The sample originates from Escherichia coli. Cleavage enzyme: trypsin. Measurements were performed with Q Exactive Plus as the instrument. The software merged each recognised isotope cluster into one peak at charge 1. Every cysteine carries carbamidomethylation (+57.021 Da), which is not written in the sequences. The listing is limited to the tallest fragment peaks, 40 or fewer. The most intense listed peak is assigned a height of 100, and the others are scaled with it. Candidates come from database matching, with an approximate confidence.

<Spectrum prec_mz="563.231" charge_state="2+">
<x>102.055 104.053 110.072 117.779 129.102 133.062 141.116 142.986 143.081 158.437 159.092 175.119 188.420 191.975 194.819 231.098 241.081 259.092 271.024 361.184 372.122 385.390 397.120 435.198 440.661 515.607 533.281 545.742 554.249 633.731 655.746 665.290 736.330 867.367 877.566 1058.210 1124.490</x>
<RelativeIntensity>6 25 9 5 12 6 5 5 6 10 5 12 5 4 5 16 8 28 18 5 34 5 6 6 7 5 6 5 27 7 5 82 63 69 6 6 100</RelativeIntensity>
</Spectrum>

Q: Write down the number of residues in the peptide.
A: Length: 9 residues.

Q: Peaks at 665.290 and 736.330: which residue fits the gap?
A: Measured gap 71.040 versus residue mass 71.037: a match to alanine (A).

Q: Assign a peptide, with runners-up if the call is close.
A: EEMATEMER, probability 0.99

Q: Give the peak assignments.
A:
| m/z | ion |
|---|---|
| 102.055 | a1 |
| 104.053 | imm. M |
| 175.119 | y1 |
| 231.098 | a2 |
| 241.081 | b2-H2O |
| 259.092 | b2 |
| 372.122 | b3-H2O |
| 435.198 | y3 |
| 665.290 | y5 |
| 736.330 | y6 |
| 867.367 | y7 |

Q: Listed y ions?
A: y1, y3, y5, y6 and y7.